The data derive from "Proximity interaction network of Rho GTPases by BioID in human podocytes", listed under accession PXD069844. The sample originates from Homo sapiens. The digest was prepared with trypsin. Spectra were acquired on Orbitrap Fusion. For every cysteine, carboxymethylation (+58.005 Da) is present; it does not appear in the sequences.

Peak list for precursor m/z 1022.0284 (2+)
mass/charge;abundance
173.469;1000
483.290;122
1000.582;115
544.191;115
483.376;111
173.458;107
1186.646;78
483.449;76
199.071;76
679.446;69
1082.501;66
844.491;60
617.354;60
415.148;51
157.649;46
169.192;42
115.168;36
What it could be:
  [Gln->pyro-Glu]-QESSEISLSVGQVVDIIEK (90%)
Modifications: cyclisation to pyroglutamate on the N-terminus; Chemical formula: C88H147N21O34; Monoisotopic mass: 2042.0419 Da; Source protein: SH3 and PX domain-containing protein 2B (SH3PXD2B, A1X283); Taxon: Homo sapiens; Order taken from the database: Q1-S4, I6-V10, G11-V14, D15-K19
Fragment annotation: y9 (1000.58); b5 (544.19); b11-H2O (1082.50); y5 (617.35); b4 (415.15)